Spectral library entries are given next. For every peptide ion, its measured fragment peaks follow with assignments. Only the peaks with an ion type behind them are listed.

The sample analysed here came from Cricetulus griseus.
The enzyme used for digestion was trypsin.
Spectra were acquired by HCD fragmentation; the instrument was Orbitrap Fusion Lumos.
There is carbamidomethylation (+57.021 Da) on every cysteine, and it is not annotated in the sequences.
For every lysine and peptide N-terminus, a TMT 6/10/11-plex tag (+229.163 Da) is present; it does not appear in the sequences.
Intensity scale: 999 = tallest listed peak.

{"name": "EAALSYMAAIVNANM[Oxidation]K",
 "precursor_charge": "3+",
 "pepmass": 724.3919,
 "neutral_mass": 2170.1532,
 "mz": [136.076,186.088,230.170,359.213,376.276,459.313,501.288,523.311,573.356,614.371,620.325,637.354,644.393,683.392,701.403,708.389,758.435,822.435,836.472,846.456,857.505,864.467,921.500,995.507,1066.544,1137.581],
 "intensity": [468,68,515,55,277,116,179,88,247,287,97,149,208,538,485,85,340,160,97,283,313,999,102,301,275,285],
 "label": ["immonium Y","internal NA","whole tag","b1","y1","y2-CH4SO","b3","y2","y3-CH4SO","b4","y3-NH3","y3","y4-CH4SO","b5-H2O","b5","y4","y5-CH4SO","y5","a6","b6-H2O","y6-CH4SO","b6","y6","b7","b8","b9"]}
Certainty: 99%

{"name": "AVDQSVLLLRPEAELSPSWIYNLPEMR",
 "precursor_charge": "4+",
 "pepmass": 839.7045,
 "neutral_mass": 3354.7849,
 "mz": [136.076,157.097,159.092,175.119,185.092,227.103,230.170,278.114,289.133,301.208,306.160,353.162,371.172,400.276,515.229,515.304,532.256,643.362,645.339,662.912,712.383,730.394,759.382,775.960,776.461,829.462,875.999,876.501,922.446,932.542,933.043,942.546,967.052,967.554,976.057,976.559,1035.529,1055.626,1059.094,1059.596,1068.099,1068.601,1221.609,1308.641,1405.694],
 "intensity": [155,81,895,187,128,128,241,113,76,154,384,102,90,131,236,382,680,93,213,120,93,153,487,74,99,184,621,769,999,290,367,161,250,385,482,763,337,91,286,522,267,515,109,93,102],
 "label": ["immonium Y","internal SP-CO","immonium W","y1","internal SP","internal PE","whole tag","internal YN","y2-NH3","b1","y2","internal PSW-H2O","internal PSW","b2","y4-NH3","b3","y4","b4","y5","b10(2+)","b5-H2O","b5","y6","b12(2+)","b12(2+)+i","b6","b14(2+)","b14(2+)+i","y7","b15(2+)","b15(2+)+i","b7","b16-H2O(2+)","b16-H2O(2+)+i","b16(2+)","b16(2+)+i","y8","b8","b18-H2O(2+)","b18-NH3(2+)","b18(2+)","b18(2+)+i","y9","y10","y11"]}
Certainty: 99%

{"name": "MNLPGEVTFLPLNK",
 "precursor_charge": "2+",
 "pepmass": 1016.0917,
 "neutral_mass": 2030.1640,
 "mz": [120.081,155.082,183.149,211.144,230.170,284.124,325.188,333.216,361.211,376.277,383.193,447.259,473.292,475.254,490.319,560.343,588.338,603.403,631.310,700.456,742.412,813.539,843.460,871.455,942.527,960.607,970.522,1053.559,1061.656,1071.571,1190.643,1200.632,1218.639,1331.723,1443.842],
 "intensity": [103,30,47,26,999,119,22,94,161,186,63,136,37,626,157,336,361,39,33,626,42,109,53,187,21,40,61,49,53,102,42,33,87,65,66],
 "label": ["immonium F","internal PG","internal LP-CO","internal LP","whole tag","internal PGE","internal NLP","a1","b1","y1","internal PGEV","a2","y2-NH3","b2","y2","a3","b3","y3","internal PGEVTF","y4","b5","y5","a6","b6","a7","y6","b7","b8-H2O","y7","b8","a9","b9-H2O","b9","b10","y11"]}
Certainty: 99%